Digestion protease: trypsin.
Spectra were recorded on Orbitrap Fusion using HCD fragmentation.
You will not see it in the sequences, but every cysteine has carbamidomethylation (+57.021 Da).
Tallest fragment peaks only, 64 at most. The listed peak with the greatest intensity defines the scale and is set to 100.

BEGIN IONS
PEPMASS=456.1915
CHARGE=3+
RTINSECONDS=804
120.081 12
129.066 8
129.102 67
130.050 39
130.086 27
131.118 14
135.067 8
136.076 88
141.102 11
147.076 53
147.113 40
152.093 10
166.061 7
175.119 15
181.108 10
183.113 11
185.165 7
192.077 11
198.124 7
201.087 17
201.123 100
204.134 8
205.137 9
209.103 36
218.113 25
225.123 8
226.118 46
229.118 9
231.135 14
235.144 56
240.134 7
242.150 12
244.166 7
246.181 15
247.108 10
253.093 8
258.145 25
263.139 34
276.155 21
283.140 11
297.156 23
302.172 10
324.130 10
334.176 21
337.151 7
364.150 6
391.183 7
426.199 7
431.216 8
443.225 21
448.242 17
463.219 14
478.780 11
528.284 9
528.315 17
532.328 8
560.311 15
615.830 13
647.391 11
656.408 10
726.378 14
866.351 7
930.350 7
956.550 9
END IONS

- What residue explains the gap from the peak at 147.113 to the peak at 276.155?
  That is a gap of 129.042, so it matches glutamate (E) (residue mass 129.043).

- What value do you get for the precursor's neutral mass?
  It is 1365.553 Da, since (m/z − 1.00728) × 3 gives that value.

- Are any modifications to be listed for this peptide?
  Yes. Mods: oxidation on M8.

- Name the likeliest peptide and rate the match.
  DLAHDYNM[Oxidation]DEK (99%)

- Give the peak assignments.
  y1: 147.11
y2: 276.16
y3: 391.18
y7: 930.35
b2: 229.12
y1-18: 129.10
y1-17: 130.09
y2-18: 258.15
y7-64: 866.35
a2: 201.12
int(AHD): 324.13
Y immonium: 136.08

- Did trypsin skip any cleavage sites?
  Missed sites: 0.

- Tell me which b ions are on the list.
  b2.

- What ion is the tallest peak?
  The peak at m/z 201.123 is assigned to a2, which represents the first 2 residues (DL), charge 1+, minus CO.

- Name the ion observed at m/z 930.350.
  mz=930.350; ion=y7; description=the last 7 residues (DYNMDEK), charge 1+